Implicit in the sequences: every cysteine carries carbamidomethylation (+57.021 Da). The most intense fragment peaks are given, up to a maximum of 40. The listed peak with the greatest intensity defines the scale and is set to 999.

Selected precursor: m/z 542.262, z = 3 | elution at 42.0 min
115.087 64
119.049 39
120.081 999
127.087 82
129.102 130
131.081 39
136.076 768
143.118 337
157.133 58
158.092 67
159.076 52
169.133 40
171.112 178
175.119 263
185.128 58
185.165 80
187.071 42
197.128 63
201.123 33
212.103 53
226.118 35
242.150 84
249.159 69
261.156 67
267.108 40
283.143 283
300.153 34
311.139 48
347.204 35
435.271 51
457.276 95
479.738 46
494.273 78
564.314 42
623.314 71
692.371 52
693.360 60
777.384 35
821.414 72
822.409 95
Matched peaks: 120.081: imm(F) | 136.076: imm(Y) | 157.133: int. LA-CO | 158.092: y1-NH3 | 175.119: y1 | 185.128: int. LA | 242.150: int. LAG | 267.108: int. HE | 283.143: a2 | 311.139: b2 | 435.271: y3 | 479.738: y7++ | 564.314: y4 | 692.371: y5 | 821.414: y6
Candidates, best first: {"FYLAGN[Deamidated]HEQEFLR": "40%"}

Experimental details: Proteolytic enzyme: trypsin. Acquired with HCD fragmentation.